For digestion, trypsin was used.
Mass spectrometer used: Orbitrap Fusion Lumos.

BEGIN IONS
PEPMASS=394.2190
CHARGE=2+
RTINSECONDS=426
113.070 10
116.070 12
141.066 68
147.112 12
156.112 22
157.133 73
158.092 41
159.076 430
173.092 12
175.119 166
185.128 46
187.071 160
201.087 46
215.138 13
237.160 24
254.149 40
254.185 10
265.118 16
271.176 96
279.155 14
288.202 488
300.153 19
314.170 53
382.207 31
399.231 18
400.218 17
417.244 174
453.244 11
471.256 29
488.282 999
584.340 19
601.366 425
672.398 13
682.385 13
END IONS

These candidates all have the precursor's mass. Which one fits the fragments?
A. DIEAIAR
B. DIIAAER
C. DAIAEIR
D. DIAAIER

Option C: DAIAEIR.

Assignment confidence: 0.99
Fragment annotation:
175.119 y1
288.202 y2
417.244 y3
488.282 y4
601.366 y5
672.398 y6
187.071 b2
300.153 b3
158.092 y1-NH3
271.176 y2-NH3
399.231 y3-H2O
400.218 y3-NH3
471.256 y4-NH3
584.340 y5-NH3
159.076 a2
157.133 internal AI-CO
173.092 internal AE-CO
185.128 internal AI
201.087 internal AE
314.170 internal IAE